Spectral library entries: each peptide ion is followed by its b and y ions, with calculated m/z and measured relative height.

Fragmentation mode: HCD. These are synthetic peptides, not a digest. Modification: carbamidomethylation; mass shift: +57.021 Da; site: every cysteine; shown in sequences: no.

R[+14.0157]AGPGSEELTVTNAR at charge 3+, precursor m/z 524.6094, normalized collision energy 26
175.119: 0.030 = y1
242.161: 0.020 = b2
246.156: 0.030 = y2
270.648: 0.020 = b6++
280.661: 0.040 = y5++
299.183: 0.020 = b3
331.185: 0.060 = y6++
335.169: 0.060 = b7++
360.199: 0.140 = y3
387.727: 0.030 = y7++
399.691: 0.240 = b8++
453.257: 0.120 = b5
456.233: 0.130 = b9++
461.247: 0.860 = y4
506.757: 0.270 = b10++
540.289: 0.160 = b6
556.291: 0.020 = b11++
560.315: 0.620 = y5
606.815: 0.030 = b12++
661.363: 1.000 = y6
669.331: 0.370 = b7
774.447: 0.250 = y7
798.374: 0.860 = b8
903.489: 0.090 = y8
911.458: 0.210 = b9
1012.506: 0.080 = b10

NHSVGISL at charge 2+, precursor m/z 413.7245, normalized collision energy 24
132.102: 0.490 = y1
219.134: 1.000 = y2
252.109: 0.130 = b2
304.661: 0.010 = b6++
339.141: 0.050 = b3
348.177: 0.130 = b7++
438.210: 0.060 = b4
495.231: 0.370 = b5
608.315: 0.850 = b6
695.347: 0.380 = b7

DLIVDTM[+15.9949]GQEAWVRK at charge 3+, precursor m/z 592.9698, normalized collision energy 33
147.113: 0.720 = y1
229.118: 1.000 = b2
303.214: 0.260 = y2
342.202: 0.280 = b3
402.282: 0.160 = y3
441.271: 0.050 = b4
556.298: 0.070 = b5
560.782: 0.190 = y9++
588.362: 0.160 = y4
611.306: 0.330 = y10++
659.399: 0.240 = y5
668.819: 0.610 = y11++
718.354: 0.830 = y12++
774.896: 0.380 = y13++
788.441: 0.270 = y6
916.500: 0.100 = y7
973.521: 0.390 = y8